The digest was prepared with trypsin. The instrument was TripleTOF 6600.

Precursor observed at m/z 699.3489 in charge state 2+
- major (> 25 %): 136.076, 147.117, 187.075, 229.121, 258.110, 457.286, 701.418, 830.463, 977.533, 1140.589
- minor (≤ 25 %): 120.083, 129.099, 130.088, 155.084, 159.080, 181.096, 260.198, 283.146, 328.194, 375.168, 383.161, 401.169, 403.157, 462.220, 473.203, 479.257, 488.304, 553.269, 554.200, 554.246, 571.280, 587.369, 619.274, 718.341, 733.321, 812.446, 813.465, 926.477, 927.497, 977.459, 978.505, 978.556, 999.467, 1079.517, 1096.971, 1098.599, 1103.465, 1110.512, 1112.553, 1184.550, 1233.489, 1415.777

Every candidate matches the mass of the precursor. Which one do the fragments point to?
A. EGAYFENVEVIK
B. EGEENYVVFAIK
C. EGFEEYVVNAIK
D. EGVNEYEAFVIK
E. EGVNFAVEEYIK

Answer: A
Ion matches (b and y): 9 for A, 2 for B, 2 for C, 3 for D and 3 for E.

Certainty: 99%
Assigned peaks: 136.076 imm. Y | 977.533 y8 | 701.418 y6 | 830.463 y7 | 258.110 b3 | 187.075 b2 | 1140.589 y9 | 229.121 internal VE | 120.083 imm. F | 130.088 y1-NH3 | 260.198 y2 | 403.157 b4-H2O | 488.304 y4 | 587.369 y5 | 812.446 y7-H2O